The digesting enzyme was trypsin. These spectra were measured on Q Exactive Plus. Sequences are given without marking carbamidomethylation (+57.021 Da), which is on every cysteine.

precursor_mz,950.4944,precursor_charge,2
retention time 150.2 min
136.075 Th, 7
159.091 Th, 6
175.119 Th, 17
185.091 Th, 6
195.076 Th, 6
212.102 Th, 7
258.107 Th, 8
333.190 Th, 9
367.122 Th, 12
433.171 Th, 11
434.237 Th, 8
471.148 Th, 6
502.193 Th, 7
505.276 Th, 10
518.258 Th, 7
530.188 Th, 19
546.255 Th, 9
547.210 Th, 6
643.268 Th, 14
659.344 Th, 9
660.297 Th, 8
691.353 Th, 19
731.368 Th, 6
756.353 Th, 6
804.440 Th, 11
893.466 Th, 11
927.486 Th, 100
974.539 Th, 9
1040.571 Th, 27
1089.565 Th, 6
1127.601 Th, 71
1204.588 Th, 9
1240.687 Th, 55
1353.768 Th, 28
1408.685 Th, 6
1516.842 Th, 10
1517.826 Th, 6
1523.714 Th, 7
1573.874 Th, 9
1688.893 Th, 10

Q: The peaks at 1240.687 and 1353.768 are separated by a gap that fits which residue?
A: The separation is 113.081, consistent with leucine or isoleucine (L/I) at residue mass 113.084.

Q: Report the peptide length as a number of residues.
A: Residues: 17.

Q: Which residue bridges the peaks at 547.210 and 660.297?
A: That is a gap of 113.087, so it matches leucine or isoleucine (L/I) (residue mass 113.084).

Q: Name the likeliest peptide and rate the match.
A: NPN[+0.9840]GYLLSLPVQELADR [very high]

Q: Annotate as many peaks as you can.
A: imm(Y) = 136.08, y1 = 175.12, b2-NH3 = 195.08, b2 = 212.10, int(QE) = 258.11, b4-NH3 = 367.12, int(PN[+0.9840]GY) = 433.17, b5-NH3 = 530.19, int(PN[+0.9840]GYL) = 546.26, b5 = 547.21, b6-NH3 = 643.27, b6 = 660.30, y6 = 731.37, b7-NH3 = 756.35, y16 2+ = 893.47, y8 = 927.49, y9 = 1040.57, y10 = 1127.60, y11 = 1240.69, y12 = 1353.77, y13 = 1516.84, y15 = 1688.89

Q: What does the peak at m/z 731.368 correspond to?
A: At m/z 731.368: y6, corresponding to the last 6 residues (QELADR), charge 1+.

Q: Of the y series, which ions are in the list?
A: y1, y6, y8, y9, y10, y11, y12, y13, y15 and y16.

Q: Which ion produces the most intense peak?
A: The peak at m/z 927.486 comes from y8, that is, the last 8 residues (PVQELADR), charge 1+.

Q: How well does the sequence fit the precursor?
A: +0.2 ppm, based on a calculated m/z of 950.4942.